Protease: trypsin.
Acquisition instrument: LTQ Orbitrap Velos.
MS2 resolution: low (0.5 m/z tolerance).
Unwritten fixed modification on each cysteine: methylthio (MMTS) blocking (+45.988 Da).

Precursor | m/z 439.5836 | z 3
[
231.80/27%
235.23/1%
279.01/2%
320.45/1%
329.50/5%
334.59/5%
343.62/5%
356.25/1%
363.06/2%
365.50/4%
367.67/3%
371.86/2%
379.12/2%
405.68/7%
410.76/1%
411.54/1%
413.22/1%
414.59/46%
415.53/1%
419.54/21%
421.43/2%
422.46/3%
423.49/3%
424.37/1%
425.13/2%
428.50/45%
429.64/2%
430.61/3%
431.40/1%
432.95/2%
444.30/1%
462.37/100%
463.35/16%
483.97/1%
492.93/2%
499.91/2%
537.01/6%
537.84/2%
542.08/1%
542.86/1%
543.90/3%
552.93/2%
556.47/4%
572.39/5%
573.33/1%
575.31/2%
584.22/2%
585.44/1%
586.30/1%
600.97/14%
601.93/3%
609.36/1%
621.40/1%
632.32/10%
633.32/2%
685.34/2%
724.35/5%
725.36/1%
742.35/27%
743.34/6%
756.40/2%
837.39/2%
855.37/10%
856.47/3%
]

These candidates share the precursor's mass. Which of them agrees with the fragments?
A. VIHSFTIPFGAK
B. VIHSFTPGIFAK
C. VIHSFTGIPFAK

C, which is VIHSFTGIPFAK. b and y ions with a match: 10 for A, 10 for B and 17 for C.

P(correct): 0.99
Ions assigned:
462.37: y4
428.50: b8²⁺
742.35: b7
231.80: y4²⁺
419.54: b8-H2O²⁺
463.35: y4 isotope
632.32: y6
855.37: b8
743.34: b7 isotope
724.35: b7-H2O
856.47: b8 isotope
837.39: b8-H2O
371.86: b7²⁺
633.32: y6 isotope
685.34: b6
552.93: y10²⁺
725.36: b7-H2O isotope